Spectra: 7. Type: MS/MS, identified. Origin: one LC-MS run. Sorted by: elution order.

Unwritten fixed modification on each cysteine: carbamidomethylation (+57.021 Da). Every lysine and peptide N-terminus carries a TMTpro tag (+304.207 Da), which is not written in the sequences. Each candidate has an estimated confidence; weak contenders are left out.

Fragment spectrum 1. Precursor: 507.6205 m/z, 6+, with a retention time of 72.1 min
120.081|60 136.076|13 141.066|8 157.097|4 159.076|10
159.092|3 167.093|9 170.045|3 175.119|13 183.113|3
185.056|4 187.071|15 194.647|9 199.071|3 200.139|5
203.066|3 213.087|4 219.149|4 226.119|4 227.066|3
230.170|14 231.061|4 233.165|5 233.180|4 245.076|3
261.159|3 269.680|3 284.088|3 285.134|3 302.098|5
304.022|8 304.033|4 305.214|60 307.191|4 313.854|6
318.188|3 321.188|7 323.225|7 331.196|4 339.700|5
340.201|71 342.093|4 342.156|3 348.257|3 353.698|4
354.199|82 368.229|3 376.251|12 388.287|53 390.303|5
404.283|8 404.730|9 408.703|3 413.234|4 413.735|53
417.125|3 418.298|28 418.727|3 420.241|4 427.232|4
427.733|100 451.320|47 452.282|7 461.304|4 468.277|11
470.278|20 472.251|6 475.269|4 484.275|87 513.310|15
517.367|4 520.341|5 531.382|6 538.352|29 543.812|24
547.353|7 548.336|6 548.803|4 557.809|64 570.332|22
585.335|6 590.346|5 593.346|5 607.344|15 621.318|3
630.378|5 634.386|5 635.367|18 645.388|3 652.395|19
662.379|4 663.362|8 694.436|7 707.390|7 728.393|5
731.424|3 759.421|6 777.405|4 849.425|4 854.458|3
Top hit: AHGHFLFVVGEDDKNLNSK as its M+1 isotope, very strong, 99%
Mods: only the fixed ones; Molecular formula: C119[13C]21H218N30[15N]6O38; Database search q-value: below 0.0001
Peak labels:
- imm. F, 120.08
- int VG, 157.10
- int GE-28, 159.08
- int GE, 187.07
- int DD-28, 203.07
- int ED-18, 227.07
- int DD, 231.06
- int FL-28, 233.17
- int ED, 245.08
- int FL, 261.16
- y2(2+), 269.68
- int GED-18, 284.09
- int HF, 285.13
- int GED, 302.10
- whole tag, 305.21
- y3-17(2+), 318.19
- int GHF, 342.16
- a1, 348.26
- b4(2+), 354.20
- b1, 376.25
- int GEDD, 417.13
- b5-18(2+), 418.73
- b5(2+), 427.73
- y1, 451.32
- b6-18(2+), 475.27
- b6(2+), 484.28
- b2, 513.31
- y2-18, 520.34
- y2, 538.35
- int KN, 547.35
- int DK, 548.34
- b7-18(2+), 548.80
- b7(2+), 557.81
- b3, 570.33
- b8(2+), 607.34
- y3-18, 634.39
- y3-17, 635.37
- y3, 652.40
- int DKN, 662.38
- int DDK, 663.36
- b4, 707.39
- int DDKN, 777.41
- b5, 854.46

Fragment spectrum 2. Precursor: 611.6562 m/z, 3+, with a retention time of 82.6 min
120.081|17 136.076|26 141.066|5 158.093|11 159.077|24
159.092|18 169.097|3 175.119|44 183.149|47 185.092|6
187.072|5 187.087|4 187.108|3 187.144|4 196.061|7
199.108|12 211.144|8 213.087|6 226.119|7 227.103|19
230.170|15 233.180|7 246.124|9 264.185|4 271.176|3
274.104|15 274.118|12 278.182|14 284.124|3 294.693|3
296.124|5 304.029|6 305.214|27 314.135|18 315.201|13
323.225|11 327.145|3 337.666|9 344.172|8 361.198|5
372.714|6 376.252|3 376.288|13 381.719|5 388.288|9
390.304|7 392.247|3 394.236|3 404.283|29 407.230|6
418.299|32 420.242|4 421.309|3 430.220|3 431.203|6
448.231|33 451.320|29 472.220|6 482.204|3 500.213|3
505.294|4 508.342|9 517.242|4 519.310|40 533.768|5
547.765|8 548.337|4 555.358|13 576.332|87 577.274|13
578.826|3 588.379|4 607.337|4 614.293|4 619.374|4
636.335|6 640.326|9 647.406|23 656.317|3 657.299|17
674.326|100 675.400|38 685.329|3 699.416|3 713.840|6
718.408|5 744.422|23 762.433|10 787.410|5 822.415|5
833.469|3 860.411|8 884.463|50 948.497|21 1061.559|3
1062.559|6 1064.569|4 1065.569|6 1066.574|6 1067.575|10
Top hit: VDGVSADPIPESWR as its M+1 isotope, very strong, 99%
Mods: only the fixed ones; Molecular formula: C75[13C]7H127N19[15N]2O26; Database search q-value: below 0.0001
Peak labels:
- int SA-18, 141.07
- y1-17, 158.09
- int SA, 159.08
- imm. W, 159.09
- int VS-18, 169.10
- y1, 175.12
- int PI-28, 183.15
- int DP-28, 185.09
- int AD, 187.07
- int VS, 187.11
- int PE-28, 199.11
- int PI, 211.14
- int DP, 213.09
- int PE, 227.10
- int SW-28, 246.12
- int SAD, 274.10
- int SW, 274.12
- int ADP, 284.12
- int PES-18, 296.12
- whole tag, 305.21
- int PES, 314.14
- y5(2+), 337.67
- y2-17, 344.17
- y2, 361.20
- a1, 376.29
- b1, 404.28
- y3-18, 430.22
- y3-17, 431.20
- y3, 448.23
- int PESW, 500.21
- b2, 519.31
- a3, 548.34
- b3, 576.33
- y4, 577.27
- a4, 647.41
- y5-18, 656.32
- y5-17, 657.30
- y5, 674.33
- b4, 675.40
- b5-18, 744.42
- b5, 762.43
- y6, 787.41
- b6, 833.47
- y7, 884.46
- b7, 948.50

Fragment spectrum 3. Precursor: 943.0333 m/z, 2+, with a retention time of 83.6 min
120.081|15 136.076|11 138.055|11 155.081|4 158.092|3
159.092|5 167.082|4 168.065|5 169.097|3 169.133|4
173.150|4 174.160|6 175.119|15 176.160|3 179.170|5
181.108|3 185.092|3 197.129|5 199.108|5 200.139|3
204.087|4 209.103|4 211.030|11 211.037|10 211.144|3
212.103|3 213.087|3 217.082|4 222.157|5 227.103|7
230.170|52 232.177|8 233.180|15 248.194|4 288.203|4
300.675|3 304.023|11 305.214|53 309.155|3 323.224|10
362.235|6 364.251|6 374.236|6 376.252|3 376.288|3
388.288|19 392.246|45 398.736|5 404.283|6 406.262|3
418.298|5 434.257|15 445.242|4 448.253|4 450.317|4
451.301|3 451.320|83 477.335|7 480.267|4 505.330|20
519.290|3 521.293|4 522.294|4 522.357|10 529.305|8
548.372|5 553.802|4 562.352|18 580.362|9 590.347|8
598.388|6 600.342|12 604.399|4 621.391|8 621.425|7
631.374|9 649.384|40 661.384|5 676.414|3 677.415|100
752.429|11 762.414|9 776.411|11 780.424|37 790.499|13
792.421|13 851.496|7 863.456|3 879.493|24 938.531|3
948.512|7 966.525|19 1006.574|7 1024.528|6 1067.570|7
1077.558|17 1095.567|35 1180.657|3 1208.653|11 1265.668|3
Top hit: SLGSMVSEIPEK, very strong, 99%
Mods: only the fixed ones; Molecular formula: C70[13C]14H143N15[15N]4O26S; Precursor mass error: -0.2 ppm; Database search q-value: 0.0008
Peak labels:
- int PE-28, 199.11
- int IP, 211.14
- int SE, 217.08
- int PE, 227.10
- whole tag, 305.21
- a1, 364.25
- b1, 392.25
- y1, 451.32
- a2, 477.34
- b2, 505.33
- b3, 562.35
- y2, 580.36
- a4, 621.39
- b4-18, 631.37
- b4, 649.38
- y3, 677.42
- a5, 752.43
- b5-18, 762.41
- b5, 780.42
- y4, 790.50
- a6, 851.50
- b6, 879.49
- a7, 938.53
- b7-18, 948.51
- b7, 966.53
- y6, 1006.57
- a8, 1067.57
- b8-18, 1077.56
- b8, 1095.57
- a9, 1180.66
- b9, 1208.65

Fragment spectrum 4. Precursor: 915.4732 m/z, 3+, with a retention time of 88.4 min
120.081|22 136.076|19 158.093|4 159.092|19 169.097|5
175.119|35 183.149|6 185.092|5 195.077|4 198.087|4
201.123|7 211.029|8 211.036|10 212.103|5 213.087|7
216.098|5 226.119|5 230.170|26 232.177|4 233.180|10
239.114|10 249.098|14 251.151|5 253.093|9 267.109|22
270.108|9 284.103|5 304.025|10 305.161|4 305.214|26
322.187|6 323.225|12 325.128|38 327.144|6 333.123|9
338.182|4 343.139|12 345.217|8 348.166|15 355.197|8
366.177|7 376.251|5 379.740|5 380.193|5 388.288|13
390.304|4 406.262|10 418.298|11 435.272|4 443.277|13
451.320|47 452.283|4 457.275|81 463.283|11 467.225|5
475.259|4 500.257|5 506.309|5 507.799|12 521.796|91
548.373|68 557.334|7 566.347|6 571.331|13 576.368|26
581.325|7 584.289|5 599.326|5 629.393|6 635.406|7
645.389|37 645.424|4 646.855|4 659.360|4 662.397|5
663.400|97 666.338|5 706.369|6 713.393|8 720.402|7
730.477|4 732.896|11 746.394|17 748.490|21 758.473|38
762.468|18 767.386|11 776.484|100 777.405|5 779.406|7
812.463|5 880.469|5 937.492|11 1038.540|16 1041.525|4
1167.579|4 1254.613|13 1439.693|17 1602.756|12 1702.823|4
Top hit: TGLSIHEVYGQSETGITCAIFR as its M+1 isotope, very strong, 99%
Mods: only the fixed ones; Molecular formula: C114[13C]7H192N30[15N]2O38S; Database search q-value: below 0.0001
Peak labels:
- imm. F, 120.08
- imm. Y, 136.08
- y1-17, 158.09
- y1, 175.12
- int QS-18, 198.09
- int LS, 201.12
- int QS, 216.10
- int HE-28, 239.11
- int HE-18, 249.10
- int IH, 251.15
- int HE, 267.11
- y2-17, 305.16
- whole tag, 305.21
- y2, 322.19
- int TCA, 333.12
- int SIH, 338.18
- int HEV-18, 348.17
- int HEV, 366.18
- int IHE, 380.19
- b1, 406.26
- y3, 435.27
- b6(2+), 457.28
- b2, 463.28
- int SIHE, 467.23
- y4, 506.31
- b7(2+), 521.80
- a3, 548.37
- b8(2+), 571.33
- b3, 576.37
- y10(2+), 584.29
- a4, 635.41
- b4-18, 645.39
- b4, 663.40
- y5, 666.34
- a5, 748.49
- b5-18, 758.47
- y6, 767.39
- b5, 776.48
- y7, 880.47
- y8, 937.49
- y9, 1038.54
- y10, 1167.58
- y11, 1254.61
- y13, 1439.69
- y14, 1602.76

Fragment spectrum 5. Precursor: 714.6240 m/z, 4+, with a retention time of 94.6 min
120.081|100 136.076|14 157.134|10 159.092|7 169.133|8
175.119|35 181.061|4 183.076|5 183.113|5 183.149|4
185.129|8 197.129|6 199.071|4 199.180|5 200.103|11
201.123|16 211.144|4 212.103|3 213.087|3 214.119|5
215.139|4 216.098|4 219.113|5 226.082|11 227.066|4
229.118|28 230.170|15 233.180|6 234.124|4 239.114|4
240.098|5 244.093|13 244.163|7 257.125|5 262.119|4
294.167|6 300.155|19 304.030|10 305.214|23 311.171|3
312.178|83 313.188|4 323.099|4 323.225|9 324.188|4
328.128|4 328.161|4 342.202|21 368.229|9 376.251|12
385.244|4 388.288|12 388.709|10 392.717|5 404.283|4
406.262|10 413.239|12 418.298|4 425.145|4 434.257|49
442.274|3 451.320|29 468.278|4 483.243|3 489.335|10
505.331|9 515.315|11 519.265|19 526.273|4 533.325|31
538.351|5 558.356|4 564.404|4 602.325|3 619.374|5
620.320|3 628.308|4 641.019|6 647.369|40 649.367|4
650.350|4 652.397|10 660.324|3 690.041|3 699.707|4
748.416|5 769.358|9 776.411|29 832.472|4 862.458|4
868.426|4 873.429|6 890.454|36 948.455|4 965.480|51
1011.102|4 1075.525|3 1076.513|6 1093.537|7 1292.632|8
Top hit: EVNENFAIDLIAQQPVNEVDHR as its M+1 isotope, very strong, 99%
Mods: only the fixed ones; Molecular formula: C118[13C]7H197N33[15N]2O41; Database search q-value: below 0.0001
Peak labels:
- imm. F, 120.08
- int AI-28, 157.13
- int PV-28, 169.13
- y1, 175.12
- int AI, 185.13
- int PV, 197.13
- int AQ, 200.10
- int ID-28, 201.12
- int VN, 214.12
- int NE-28, 216.10
- y5(3+), 219.11
- int NE-18, 226.08
- int ID, 229.12
- int NF-28, 234.12
- int NE, 244.09
- y6(3+), 257.13
- int NF, 262.12
- y2-18, 294.17
- int AID, 300.16
- whole tag, 305.21
- int PVN, 311.17
- y2, 312.18
- int IAQ, 313.19
- y5(2+), 328.16
- int IDL, 342.20
- a1, 406.26
- int AIDL, 413.24
- b1, 434.26
- y8(2+), 483.24
- a2, 505.33
- b2-18, 515.32
- y4, 526.27
- b2, 533.33
- a3, 619.37
- b3, 647.37
- a4, 748.42
- y6, 769.36
- b4, 776.41
- a5, 862.46
- y7, 868.43
- b5-17, 873.43
- b5, 890.45
- y8-17, 948.46
- y8, 965.48
- y9-18, 1075.53
- y9-17, 1076.51
- y9, 1093.54
- y11, 1292.63

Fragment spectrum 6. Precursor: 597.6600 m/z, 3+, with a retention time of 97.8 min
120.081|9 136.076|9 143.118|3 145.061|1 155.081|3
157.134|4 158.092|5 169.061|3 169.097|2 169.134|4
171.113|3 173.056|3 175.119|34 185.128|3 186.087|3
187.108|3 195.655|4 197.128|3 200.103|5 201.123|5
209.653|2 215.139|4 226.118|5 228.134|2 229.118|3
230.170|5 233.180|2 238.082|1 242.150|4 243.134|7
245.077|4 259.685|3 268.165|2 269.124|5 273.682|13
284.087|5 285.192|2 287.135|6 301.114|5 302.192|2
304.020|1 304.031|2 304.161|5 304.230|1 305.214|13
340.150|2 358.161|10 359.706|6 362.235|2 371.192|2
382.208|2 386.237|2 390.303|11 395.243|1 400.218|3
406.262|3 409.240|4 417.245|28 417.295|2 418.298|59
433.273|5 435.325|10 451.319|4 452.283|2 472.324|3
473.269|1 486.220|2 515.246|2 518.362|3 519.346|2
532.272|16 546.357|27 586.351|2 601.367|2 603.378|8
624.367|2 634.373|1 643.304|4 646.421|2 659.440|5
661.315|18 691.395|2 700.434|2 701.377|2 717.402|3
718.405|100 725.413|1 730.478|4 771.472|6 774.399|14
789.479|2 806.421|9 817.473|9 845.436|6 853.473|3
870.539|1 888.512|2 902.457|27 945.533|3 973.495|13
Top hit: LQGDVAGALEDLER as its M+1 isotope, very strong, 99%
Mods: only the fixed ones; Molecular formula: C70[13C]7H129N19[15N]2O27; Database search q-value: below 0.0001
Peak labels:
- int VA-28, 143.12
- int GD-28, 145.06
- int AL-28, 157.13
- y1-17, 158.09
- int VA, 171.11
- int GD, 173.06
- y1, 175.12
- int AL, 185.13
- int QG, 186.09
- int AGA, 200.10
- int DL-28, 201.12
- int LE-28, 215.14
- int VAG, 228.13
- int DL, 229.12
- int GAL, 242.15
- int LE, 243.13
- int ED, 245.08
- y2-17, 287.14
- int QGD, 301.11
- y2, 304.16
- whole tag, 305.21
- int LED-18, 340.15
- int LED, 358.16
- int GALE, 371.19
- a1, 390.30
- y3-17, 400.22
- y3, 417.25
- b1, 418.30
- y4-17, 515.25
- a2, 518.36
- y4, 532.27
- b2, 546.36
- b3-17, 586.35
- b3, 603.38
- y5-18, 643.30
- y5, 661.32
- b4-17, 701.38
- b4, 718.41
- y6, 774.40
- a5, 789.48
- b5, 817.47
- y7, 845.44
- b6, 888.51
- y8, 902.46
- b7, 945.53
- y9, 973.50

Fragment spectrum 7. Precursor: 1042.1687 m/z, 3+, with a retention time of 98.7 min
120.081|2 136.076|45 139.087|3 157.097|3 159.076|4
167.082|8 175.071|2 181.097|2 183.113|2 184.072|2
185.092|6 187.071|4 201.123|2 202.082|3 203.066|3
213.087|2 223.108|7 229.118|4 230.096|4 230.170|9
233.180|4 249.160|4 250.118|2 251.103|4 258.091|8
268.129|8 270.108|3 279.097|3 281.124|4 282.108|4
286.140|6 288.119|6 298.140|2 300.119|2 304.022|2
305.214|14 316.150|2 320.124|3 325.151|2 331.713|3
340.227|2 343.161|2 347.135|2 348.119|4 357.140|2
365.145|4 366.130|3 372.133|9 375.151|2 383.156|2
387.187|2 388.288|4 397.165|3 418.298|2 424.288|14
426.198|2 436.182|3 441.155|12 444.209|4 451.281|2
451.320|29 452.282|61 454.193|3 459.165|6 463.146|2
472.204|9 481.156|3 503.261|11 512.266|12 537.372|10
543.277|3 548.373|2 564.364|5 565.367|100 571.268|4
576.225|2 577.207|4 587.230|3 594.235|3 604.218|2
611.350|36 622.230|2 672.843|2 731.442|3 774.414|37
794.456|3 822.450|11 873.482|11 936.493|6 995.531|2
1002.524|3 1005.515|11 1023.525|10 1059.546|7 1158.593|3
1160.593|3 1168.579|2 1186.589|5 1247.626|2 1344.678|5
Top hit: FLPCNSYIDSYDPSTGEVYCK as its M+1 isotope, very strong, 99%
Mods: only the fixed ones; Molecular formula: C127[13C]14H209N27[15N]4O44S2; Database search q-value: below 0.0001
Peak labels:
- imm. F, 120.08
- imm. Y, 136.08
- int PS-28, 157.10
- int TG, 159.08
- int PS-18, 167.08
- int DS-28, 175.07
- int NS-18, 184.07
- int PS, 185.09
- int GE, 187.07
- int ID-28, 201.12
- int NS, 202.08
- int DS, 203.07
- int DP, 213.09
- int SY-28, 223.11
- int ID, 229.12
- int PC-28, 230.10
- int SY, 251.10
- int PC, 258.09
- int PST-18, 268.13
- int TGE-18, 270.11
- int YD, 279.10
- int DPS-18, 282.11
- int PST, 286.14
- int TGE, 288.12
- int IDS-18, 298.14
- int DPS, 300.12
- whole tag, 305.21
- int IDS, 316.15
- int PSTG, 343.16
- int NSY-18, 347.14
- int DSY-18, 348.12
- int NSY, 365.15
- int DSY, 366.13
- int PCN, 372.13
- int STGE, 375.15
- int TGEV, 387.19
- a1, 424.29
- y1, 451.32
- b1, 452.28
- int PCNS, 459.17
- int PSTGE, 472.20
- int DSYD, 481.16
- a2, 537.37
- b2, 565.37
- int PSTGEV, 571.27
- y2, 611.35
- int PCNSY, 622.23
- y9(2+), 672.84
- y3, 774.41
- a4, 794.46
- b4, 822.45
- y4, 873.48
- b5, 936.49
- a6, 995.53
- y5, 1002.52
- b6-18, 1005.52
- b6, 1023.53
- y6, 1059.55
- a7, 1158.59
- y7, 1160.59
- b7-18, 1168.58
- b7, 1186.59
- y8, 1247.63
- y9, 1344.68

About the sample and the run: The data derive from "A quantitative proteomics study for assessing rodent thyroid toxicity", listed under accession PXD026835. Source species: Rattus norvegicus. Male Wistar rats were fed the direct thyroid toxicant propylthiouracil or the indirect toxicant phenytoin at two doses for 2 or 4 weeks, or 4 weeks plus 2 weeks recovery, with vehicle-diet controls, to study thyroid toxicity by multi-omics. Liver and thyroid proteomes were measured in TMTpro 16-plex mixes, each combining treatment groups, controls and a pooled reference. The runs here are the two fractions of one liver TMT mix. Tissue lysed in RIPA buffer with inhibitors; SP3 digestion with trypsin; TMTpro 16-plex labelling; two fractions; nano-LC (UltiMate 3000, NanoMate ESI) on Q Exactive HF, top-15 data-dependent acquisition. Sample details: strain: Wistar (RjHan:WI), male; material: liver; fraction: 2. enzyme=trypsin. Acquisition details: instrument Q Exactive HF, fragmentation HCD.